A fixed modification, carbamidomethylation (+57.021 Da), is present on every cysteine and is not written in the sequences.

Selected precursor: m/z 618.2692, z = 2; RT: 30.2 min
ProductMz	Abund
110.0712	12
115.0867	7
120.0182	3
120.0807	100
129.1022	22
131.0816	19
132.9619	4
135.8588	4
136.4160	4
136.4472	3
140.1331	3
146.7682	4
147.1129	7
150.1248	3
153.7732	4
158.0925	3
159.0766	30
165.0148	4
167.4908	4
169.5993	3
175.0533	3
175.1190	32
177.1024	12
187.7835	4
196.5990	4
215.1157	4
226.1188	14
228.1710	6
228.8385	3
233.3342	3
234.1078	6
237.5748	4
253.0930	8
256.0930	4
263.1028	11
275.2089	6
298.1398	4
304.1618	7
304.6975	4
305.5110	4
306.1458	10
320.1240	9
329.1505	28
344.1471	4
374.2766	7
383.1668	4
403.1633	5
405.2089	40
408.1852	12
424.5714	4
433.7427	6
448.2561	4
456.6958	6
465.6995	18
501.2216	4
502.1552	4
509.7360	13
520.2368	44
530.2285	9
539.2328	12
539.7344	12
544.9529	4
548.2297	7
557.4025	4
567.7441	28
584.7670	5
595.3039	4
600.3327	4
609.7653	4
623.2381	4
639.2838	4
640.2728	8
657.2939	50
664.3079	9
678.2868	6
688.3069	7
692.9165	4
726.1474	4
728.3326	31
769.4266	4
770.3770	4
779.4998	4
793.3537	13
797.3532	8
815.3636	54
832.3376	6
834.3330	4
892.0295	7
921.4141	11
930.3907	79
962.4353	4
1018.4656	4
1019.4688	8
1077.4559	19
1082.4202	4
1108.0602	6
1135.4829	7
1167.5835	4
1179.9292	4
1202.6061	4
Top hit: TGFDSAHDTER, near certain
Mods: none | Share of listed intensity explained: 65% | Species: Homo sapiens | Residues the ladder does not order: none
Labelled peaks: 120.0807 -> immonium F, 930.3907 -> y(8), 815.3636 -> y(7), 657.2939 -> y(5), 520.2368 -> y(4), 405.2089 -> y(3), 175.1190 -> y(1), 728.3326 -> y(6), 159.0766 -> b(2), 567.7441 -> y(10)(2+), 329.1505 -> y(5)(2+), 1077.4559 -> y(9), 131.0816 -> a(2), 465.6995 -> y(8)(2+), 110.0712 -> immonium H, 539.7344 -> y(9)(2+) iso1, 408.1852 -> y(7)(2+), 539.2328 -> y(9)(2+), 263.1028 -> int(FD), 306.1458 -> b(3), 320.1240 -> int(GFD), 530.2285 -> y(9)-H2O(2+), 253.0930 -> int(HD), 797.3532 -> y(7)-H2O, 640.2728 -> y(5)-NH3, 304.1618 -> y(2), 456.6958 -> y(8)-H2O(2+), 403.1633 -> b(4)-H2O, 639.2838 -> y(5)-H2O, 158.0925 -> y(1)-NH3

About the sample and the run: The sample was obtained from Homo sapiens. Sample details: clinical group: histologically normal; time: adult; material: prostate; extract: SDS-PAGE gel protein fractionation; method: gel fractionation, LTQ Orbitrap Elite; fraction: 10. Spectra were acquired by HCD fragmentation.